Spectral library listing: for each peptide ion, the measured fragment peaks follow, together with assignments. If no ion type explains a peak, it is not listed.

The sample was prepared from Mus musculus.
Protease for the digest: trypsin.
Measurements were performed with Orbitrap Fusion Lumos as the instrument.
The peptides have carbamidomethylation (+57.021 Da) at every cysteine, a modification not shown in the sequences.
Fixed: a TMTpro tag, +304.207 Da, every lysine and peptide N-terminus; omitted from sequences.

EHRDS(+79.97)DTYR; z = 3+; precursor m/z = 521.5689
110.071;20% "imm(H)"
136.076;26% "imm(Y)"
158.092;13% "y1-NH3+"
175.119;63% "y1+"
321.155;13% "y2-NH3+"
338.182;12% "y2+"
406.262;11% "a1+"
421.725;18% "b4++"
434.257;65% "b1+"
439.229;100% "y3+"
554.256;20% "y4+"
623.277;36% "y5-H3PO4+"
738.304;38% "y6-H3PO4+"
911.464;21% "b5-H3PO4+"
1026.491;51% "b6-H3PO4+"
1031.464;100% "y8-H3PO4+"
1127.539;13% "b7-H3PO4+"
1562.691;26% "parent+"
Estimated confidence: 99%

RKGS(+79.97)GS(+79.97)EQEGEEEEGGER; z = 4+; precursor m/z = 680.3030
175.119;32% "y1+"
418.205;76% "y4+"
547.247;62% "y5+"
676.290;67% "y6+"
787.321;23% "y7-H2O+"
805.332;69% "y7+"
934.374;24% "y8+"
991.396;100% "y9+"
1019.661;27% "b4-H3PO4+"
1076.683;22% "b5-H3PO4+"
1120.437;45% "y10+"
1243.681;29% "b6-H3PO4+"
1500.783;27% "b8-H3PO4+"
1629.825;27% "b9-H3PO4+"
1815.889;23% "b11-H3PO4+"
Estimated confidence: 99%

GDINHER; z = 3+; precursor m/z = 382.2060
110.071;48% "imm(H)"
112.087;7% "imm(R-NH3)"
158.092;8% "y1-NH3+"
175.119;49% "y1+"
221.114;17% "y3++"
239.113;5% "int(HE-CO)"
252.109;11% "int(NH)"
267.108;9% "int(HE)"
286.151;6% "y2-H2O+"
287.134;5% "y2-NH3+"
304.161;33% "y2+"
305.214;12% "whole tag"
362.235;20% "b1+"
424.193;6% "y3-NH3+"
441.220;29% "y3+"
477.262;100% "b2+"
538.236;29% "y4-NH3+"
555.262;30% "y4+"
562.351;5% "a3+"
590.346;5% "b3+"
651.320;17% "y5-NH3+"
668.346;11% "y5+"
766.346;4% "y6-NH3+"
783.372;5% "y6+"
Estimated confidence: 99%

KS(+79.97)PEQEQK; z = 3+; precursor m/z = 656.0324
305.214;34% "whole tag"
451.320;53% "y1+"
516.820;10% "b4-H3PO4++"
579.379;21% "y2+"
708.420;18% "y3+"
806.537;100% "b2-H3PO4+"
836.478;19% "y4+"
1062.572;49% "y6+"
1131.596;12% "y7-H3PO4+"
Estimated confidence: 99%